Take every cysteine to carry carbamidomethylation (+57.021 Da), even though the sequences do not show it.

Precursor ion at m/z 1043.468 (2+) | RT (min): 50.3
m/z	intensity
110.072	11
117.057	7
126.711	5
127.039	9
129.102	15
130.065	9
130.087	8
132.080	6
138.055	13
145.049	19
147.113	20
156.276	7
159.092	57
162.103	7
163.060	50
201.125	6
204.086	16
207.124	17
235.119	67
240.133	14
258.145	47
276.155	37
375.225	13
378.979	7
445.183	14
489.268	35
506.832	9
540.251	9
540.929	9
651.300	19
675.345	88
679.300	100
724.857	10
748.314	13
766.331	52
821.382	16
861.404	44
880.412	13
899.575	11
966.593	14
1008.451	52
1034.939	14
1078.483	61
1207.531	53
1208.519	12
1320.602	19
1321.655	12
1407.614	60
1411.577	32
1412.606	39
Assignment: (pyro)-QFWPHSIESSNDWNVEK, probability 0.99
Modifications: cyclisation to pyroglutamate on the N-terminus
Elemental formula: C95H128N24O30
Share of listed intensity explained: 76%
Bonds covered: 10 of 16
Order not shown by the fragments: Q1-W3, P4-H5, S9-D12
Assignments:
mz,ion
147.113,y1
276.155,y2
375.225,y3
489.268,y4
675.345,y5
1078.483,y9
1207.531,y10
1320.602,y11
1407.614,y12
821.382,y14++
445.183,b3
679.300,b5
766.331,b6
1008.451,b8
1411.577,b12
129.102,y1-H2O
130.087,y1-NH3
258.145,y2-H2O
748.314,b6-H2O
861.404,b7-H2O
651.300,a5
1034.939,p-NH3++
201.125,int. SI
207.124,int. PH-CO
235.119,int. PH
110.072,imm(H)
159.092,imm(W)

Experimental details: The sample derives from Homo sapiens. Fragmentation technique: HCD.